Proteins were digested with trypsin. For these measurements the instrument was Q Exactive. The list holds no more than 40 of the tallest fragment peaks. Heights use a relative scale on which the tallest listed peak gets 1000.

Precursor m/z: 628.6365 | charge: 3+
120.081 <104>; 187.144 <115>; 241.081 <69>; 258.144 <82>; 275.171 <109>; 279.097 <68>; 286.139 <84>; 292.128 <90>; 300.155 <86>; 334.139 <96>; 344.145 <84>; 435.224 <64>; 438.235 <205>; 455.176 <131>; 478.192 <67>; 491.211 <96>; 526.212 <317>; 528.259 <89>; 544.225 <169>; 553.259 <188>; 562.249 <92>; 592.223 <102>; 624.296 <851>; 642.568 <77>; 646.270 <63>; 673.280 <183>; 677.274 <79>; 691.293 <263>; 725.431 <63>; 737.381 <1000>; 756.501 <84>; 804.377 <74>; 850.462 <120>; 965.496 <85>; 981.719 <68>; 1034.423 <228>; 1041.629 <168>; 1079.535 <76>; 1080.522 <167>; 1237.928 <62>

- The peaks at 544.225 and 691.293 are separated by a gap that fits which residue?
  A difference of 147.068 is observed; it matches phenylalanine (F), residue mass 147.068.

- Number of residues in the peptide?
  16 residues long.

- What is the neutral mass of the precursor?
  The m/z less the proton mass (1.00728), all multiplied by 3, is 1882.888 Da.

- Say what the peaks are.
  y_2 275.171, y_3 438.235, y_4 553.259, y_5 624.296, y_6 737.381, y_7 850.462, y_8 965.496, y_9 1080.522, b_5 544.225, b_6 691.293, b_7 804.377, b_9 1034.423, y_2-NH3 258.144, b_2-H2O 241.081, b_4-H2O 455.176, b_5-H2O 526.212, b_6-H2O 673.280, internal DY 279.097, internal VDA 286.139, internal YQ 292.128, internal IAD 300.155, internal DAF 334.139, internal EVD 344.145, internal ADYQ 478.192, internal FLDD 491.211, imm F 120.081

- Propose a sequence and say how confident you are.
  EEVDAFLDDIIADYQK
Probability: 99%

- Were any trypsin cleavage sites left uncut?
  The peptide contains none.

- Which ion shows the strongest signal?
  The ion at m/z 737.381 is y_6, corresponding to the last 6 residues (IADYQK), charge 1+.

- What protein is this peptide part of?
  Cell cycle protein GpsB (gpsB, Q99U42), residues 29 to 44.